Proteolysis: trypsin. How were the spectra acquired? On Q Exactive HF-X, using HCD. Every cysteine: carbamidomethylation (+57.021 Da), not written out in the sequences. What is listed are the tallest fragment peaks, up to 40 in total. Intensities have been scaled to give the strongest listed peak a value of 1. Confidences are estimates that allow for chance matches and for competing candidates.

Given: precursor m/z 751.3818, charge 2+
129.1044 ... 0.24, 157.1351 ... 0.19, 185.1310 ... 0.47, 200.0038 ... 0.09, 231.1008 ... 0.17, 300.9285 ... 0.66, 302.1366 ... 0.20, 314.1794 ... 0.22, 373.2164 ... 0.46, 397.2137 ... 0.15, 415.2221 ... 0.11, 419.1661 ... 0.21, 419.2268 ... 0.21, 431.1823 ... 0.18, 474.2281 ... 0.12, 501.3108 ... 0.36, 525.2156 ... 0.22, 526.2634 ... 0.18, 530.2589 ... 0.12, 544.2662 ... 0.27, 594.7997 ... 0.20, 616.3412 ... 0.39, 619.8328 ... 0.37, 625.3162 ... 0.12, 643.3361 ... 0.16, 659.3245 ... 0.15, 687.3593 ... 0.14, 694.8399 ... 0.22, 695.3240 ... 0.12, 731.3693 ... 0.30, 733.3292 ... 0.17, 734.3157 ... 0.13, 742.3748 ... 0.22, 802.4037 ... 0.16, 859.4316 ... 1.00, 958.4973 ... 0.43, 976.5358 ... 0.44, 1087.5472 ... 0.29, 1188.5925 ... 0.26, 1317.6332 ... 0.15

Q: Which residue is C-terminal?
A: Lysine (K).

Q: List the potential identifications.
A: IAETEVGAN[+0.9840]DKPEK 99%

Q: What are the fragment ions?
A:
859.4316 y(8)
185.1310 b(2)
373.2164 y(3)
958.4973 y(9)
616.3412 y(5)
501.3108 y(4)
731.3693 y(6)
1087.5472 y(10)
544.2662 b(5)
1188.5925 y(11)
129.1044 y(1)-H2O
742.3748 prec-H2O²⁺
314.1794 b(3)
694.8399 y(13)²⁺
302.1366 int(AET)
594.7997 y(11)²⁺
157.1351 a(2)
526.2634 b(5)-H2O
431.1823 int(AETE)
231.1008 int(ET)
802.4037 y(7)
643.3361 b(6)
397.2137 b(4)-H2O
1317.6332 y(12)
659.3245 y(12)²⁺
415.2221 b(4)

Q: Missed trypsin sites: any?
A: None.

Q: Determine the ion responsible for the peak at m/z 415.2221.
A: That's b(4) at m/z 415.2221, in other words the first 4 residues (IAET), charge 1+.